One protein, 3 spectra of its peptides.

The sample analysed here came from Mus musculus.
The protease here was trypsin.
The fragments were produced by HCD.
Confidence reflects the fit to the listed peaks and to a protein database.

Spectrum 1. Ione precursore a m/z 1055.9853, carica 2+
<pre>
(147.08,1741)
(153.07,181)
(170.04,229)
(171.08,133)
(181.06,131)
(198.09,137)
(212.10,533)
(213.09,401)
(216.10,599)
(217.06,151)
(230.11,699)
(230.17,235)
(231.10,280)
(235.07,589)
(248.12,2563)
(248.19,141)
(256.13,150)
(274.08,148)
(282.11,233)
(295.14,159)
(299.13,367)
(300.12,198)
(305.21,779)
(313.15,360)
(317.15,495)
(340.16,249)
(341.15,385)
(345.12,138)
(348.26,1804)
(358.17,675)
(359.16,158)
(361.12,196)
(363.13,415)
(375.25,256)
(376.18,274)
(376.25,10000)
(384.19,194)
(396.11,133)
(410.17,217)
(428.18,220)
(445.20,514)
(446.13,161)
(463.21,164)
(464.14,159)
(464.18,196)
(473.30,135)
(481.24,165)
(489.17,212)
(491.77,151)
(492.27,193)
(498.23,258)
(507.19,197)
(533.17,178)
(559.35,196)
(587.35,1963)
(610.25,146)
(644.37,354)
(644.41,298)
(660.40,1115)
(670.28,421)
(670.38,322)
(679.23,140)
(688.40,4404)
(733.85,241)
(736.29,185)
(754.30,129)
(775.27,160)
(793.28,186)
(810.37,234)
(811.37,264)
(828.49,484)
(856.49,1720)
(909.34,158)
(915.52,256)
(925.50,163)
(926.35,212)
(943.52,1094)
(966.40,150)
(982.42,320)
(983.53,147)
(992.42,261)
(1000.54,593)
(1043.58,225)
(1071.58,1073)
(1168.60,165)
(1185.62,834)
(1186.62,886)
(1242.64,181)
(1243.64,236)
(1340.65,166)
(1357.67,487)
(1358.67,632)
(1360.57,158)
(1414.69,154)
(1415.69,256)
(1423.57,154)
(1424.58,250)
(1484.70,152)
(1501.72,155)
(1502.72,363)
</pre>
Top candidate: (+304.21)-APNTPASGANGDGSM(+15.99)SQTQ, very strong, 99%
Peak assignments:
147.08	y1
198.09	internal NT-H2O
212.10	internal PN
216.10	internal NT
217.06	internal SM(+15.99)-H2O
230.11	y2-H2O
231.10	y2-NH3
235.07	internal SM(+15.99)
248.12	y2
256.13	internal PAS
295.14	internal PNT-H2O
299.13	internal SQT-H2O
305.21	whole tag
313.15	internal PNT
317.15	internal SQT
345.12	internal M(+15.99)SQ-H2O
348.26	a1
358.17	y3-H2O
359.16	y3-NH3
363.13	internal M(+15.99)SQ
376.18	y3
376.25	b1
384.19	internal NTPA
445.20	y4-H2O
463.21	y4
464.18	internal M(+15.99)SQT
473.30	b2
481.24	internal PNTPA
498.23	internal PASGAN
559.35	a3
587.35	b3
610.25	y5
660.40	a4
670.38	b4-H2O
688.40	b4
736.29	y7-H2O
754.30	y7
828.49	a6
856.49	b6
915.52	a7
925.50	b7-H2O
926.35	y9
943.52	b7
1000.54	b8
1043.58	a9
1071.58	b9
1168.60	b10-NH3
1185.62	b10
1186.62	b10 isotope
1242.64	b11
1243.64	b11 isotope
1340.65	b12-NH3
1357.67	b12
1358.67	b12 isotope
1414.69	b13
1415.69	b13 isotope
1423.57	y15
1424.58	y15 isotope
1484.70	b14-NH3
1501.72	b14

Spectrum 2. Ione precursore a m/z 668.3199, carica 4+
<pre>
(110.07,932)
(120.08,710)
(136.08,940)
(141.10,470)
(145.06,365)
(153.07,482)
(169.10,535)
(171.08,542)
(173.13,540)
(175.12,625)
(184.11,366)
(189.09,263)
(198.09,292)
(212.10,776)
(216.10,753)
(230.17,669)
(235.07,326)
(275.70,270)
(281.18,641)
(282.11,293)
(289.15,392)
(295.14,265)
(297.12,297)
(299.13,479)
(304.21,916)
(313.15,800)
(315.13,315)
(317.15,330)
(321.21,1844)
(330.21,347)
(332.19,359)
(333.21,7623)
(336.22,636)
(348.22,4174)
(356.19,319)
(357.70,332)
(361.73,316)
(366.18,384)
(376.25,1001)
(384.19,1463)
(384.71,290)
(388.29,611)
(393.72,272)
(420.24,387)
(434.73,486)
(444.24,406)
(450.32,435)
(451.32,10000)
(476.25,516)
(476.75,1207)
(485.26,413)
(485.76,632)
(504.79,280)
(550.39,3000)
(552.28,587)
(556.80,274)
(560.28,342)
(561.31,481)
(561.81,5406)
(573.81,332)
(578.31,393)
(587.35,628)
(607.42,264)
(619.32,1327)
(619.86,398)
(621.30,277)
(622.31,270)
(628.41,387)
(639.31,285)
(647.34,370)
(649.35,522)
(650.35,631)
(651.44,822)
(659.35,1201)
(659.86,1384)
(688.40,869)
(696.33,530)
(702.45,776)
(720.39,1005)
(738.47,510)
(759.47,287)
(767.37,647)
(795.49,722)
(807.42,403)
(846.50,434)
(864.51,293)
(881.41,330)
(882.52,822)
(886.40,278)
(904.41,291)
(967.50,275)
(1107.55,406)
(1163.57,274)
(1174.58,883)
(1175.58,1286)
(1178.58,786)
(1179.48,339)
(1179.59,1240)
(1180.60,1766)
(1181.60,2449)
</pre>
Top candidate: APNTPASGANGDGSM(+15.99)SQTQSGSTVK(+304.21), very strong, 99%
Peak assignments:
141.10	a2
169.10	b2
198.09	internal ASG-H2O
216.10	internal ASG
275.70	y2++
295.14	internal PNT-H2O
299.13	internal SQT-H2O
313.15	internal PNT
317.15	internal SQT
356.19	a4
366.18	b4-H2O
384.19	b4
451.32	y1
550.39	y2
552.28	b6
621.30	b7-H2O
639.31	b7
651.44	y3
696.33	b8
738.47	y4
767.37	b9
795.49	y5
864.51	y6-H2O
881.41	b10
882.52	y6

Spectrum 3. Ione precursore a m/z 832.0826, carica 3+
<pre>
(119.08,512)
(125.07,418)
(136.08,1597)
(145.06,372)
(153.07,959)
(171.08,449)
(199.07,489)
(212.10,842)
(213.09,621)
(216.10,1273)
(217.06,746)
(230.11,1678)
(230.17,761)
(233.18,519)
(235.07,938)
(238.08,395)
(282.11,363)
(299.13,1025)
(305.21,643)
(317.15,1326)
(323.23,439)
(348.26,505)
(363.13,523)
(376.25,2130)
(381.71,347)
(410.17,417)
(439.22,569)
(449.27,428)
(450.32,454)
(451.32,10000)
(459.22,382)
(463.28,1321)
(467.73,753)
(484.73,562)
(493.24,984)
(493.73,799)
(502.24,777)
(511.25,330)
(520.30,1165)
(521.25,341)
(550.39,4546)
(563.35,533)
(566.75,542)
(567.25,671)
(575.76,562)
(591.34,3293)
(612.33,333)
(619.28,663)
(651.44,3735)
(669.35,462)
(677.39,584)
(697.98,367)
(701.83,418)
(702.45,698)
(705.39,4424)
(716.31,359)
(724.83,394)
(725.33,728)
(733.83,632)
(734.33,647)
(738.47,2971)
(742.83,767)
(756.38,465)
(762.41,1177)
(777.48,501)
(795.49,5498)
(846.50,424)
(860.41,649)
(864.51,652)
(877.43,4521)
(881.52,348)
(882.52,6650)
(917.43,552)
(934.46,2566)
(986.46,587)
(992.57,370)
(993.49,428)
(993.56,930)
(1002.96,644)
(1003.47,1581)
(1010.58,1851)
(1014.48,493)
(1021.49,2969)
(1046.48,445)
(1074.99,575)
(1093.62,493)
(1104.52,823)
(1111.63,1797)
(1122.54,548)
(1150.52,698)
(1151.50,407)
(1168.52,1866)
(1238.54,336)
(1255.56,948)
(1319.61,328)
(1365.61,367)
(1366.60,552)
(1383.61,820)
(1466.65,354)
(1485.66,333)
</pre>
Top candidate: (+304.21)-ASGANGDGSM(+15.99)SQTQSGSTVK(+304.21), very strong, 99%
Peak assignments:
145.06	internal SG
212.10	internal QT-H2O
216.10	internal SQ
217.06	internal SM(+15.99)-H2O
230.11	internal QT
235.07	internal SM(+15.99)
299.13	internal SQT-H2O
305.21	whole tag
317.15	internal SQT
348.26	a1
363.13	internal M(+15.99)SQ
376.25	b1
451.32	y1
463.28	b2
520.30	b3
550.39	y2
563.35	a4
591.34	b4
651.44	y3
677.39	a5
705.39	b5
738.47	y4
762.41	b6
777.48	y5-H2O
795.49	y5
860.41	b7-NH3
864.51	y6-H2O
877.43	b7
882.52	y6
917.43	b8-NH3
934.46	b8
992.57	y7-H2O
993.49	a9
1003.47	b9-H2O
1010.58	y7
1021.49	b9
1093.62	y8-H2O
1104.52	b10-CH4SO
1111.63	y8
1150.52	b10-H2O
1151.50	b10-NH3
1168.52	b10
1255.56	b11
1319.61	b12-CH4SO
1365.61	b12-H2O
1366.60	b12-H2O isotope
1383.61	b12
1466.65	b13-H2O

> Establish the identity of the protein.
Protease 1 (P15636, Achromobacter lyticus).

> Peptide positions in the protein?
APNTPASGANGDGSMSQTQ (287-305), APNTPASGANGDGSMSQTQSGSTVK (287-311), ASGANGDGSMSQTQSGSTVK (292-311).

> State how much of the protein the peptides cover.
Coverage: 25 of 653 residues, 4%.